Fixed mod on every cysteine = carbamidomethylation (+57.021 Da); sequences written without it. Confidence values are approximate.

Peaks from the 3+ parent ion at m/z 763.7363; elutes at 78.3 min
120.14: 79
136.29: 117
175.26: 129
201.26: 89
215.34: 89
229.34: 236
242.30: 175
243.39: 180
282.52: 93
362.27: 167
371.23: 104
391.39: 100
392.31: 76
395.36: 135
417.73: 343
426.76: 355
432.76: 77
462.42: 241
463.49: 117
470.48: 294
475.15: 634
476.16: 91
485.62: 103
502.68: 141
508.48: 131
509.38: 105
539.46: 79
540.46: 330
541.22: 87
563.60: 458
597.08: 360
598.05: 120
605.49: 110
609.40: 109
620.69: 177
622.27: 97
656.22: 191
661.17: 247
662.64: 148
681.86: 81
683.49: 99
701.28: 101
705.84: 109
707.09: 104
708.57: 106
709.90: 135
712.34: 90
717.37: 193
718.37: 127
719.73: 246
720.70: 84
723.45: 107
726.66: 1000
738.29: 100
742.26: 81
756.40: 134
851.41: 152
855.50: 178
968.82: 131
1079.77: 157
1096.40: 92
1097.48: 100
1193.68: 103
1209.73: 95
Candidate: IPALLNTQPMLQLEYTATDR selected as M+1 [probable]
Mods: none | Share of listed intensity explained: 47% | Source protein: Fatty acid synthase (Fasn, P19096)
Annotated peaks: 726.66 y6; 475.15 b9(2+); 563.60 y5; 597.08 b11(2+); 540.46 b10(2+); 661.17 b12(2+); 719.73 y12(2+); 462.42 y4; 855.50 y7; 1079.77 b10; 395.36 b4; 508.48 b5; 968.82 y8; 175.26 y1; 136.29 imm. Y; 605.49 y10(2+) or b6-NH3; 723.45 b7; 708.57 y6-H2O or b13-H2O(2+); 391.39 y3; 1209.73 y10; 282.52 b3 or y5(2+)

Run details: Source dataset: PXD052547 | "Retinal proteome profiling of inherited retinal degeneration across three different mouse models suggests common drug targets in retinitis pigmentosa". Source species: Mus musculus. Sample details: material: retina; genotype: RhoP23H/WT heterozygous; health: retinitis pigmentosa model (autosomal dominant). Proteolysis: trypsin. The peptide ions were fragmented by HCD; the mass spectrometer was Orbitrap Fusion Lumos. Expect fragment mass errors of up to 0.5 m/z.